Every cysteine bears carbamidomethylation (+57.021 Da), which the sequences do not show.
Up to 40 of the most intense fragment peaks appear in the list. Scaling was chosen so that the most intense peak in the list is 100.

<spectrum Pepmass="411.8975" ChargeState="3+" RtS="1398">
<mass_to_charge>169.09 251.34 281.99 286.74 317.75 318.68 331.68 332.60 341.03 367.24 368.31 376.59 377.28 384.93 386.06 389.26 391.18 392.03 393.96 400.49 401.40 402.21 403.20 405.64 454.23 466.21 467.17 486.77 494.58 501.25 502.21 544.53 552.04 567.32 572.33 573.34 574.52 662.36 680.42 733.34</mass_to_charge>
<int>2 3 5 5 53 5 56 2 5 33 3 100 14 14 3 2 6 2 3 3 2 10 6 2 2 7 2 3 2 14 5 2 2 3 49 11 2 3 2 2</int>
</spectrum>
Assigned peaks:
ion	m/z
y5++	251.34
y6++	286.74
b6++	331.68
b7++	367.24
y8++	384.93
y4	402.21
b4	466.21
b4 isotope	467.17
y5	501.25
y5 isotope	502.21
y6	572.33
y6 isotope	573.34
b6	662.36
b7	733.34
Shortlist:
1) HPACPVAVGVVK (99%)
Modifications: only the fixed ones
Elemental formula: C55H92N16O14S
Matched intensity: 48%
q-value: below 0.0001
From protein: Uncharacterized protein (B2M23_18505, A0AAC9QYF8)
Residues: 75-86
Neutral mass: 1232.671 Da
Order taken from the database: H1-C4, P5-V6, G9-K12

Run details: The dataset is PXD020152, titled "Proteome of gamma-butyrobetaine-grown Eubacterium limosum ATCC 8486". The analysed material came from Eubacterium limosum. Conditions of this sample: strain: ATCC 8486; genome: CP019962.1; material: cells; treatment: gamma-butyrobetaine as growth substrate; dose: 50 mM; medium: defined anaerobic low salt medium. The peptides come from proteins digested with trypsin. MS/MS acquired on Orbitrap Fusion. The fragment scans are low resolution (about ±0.5 m/z).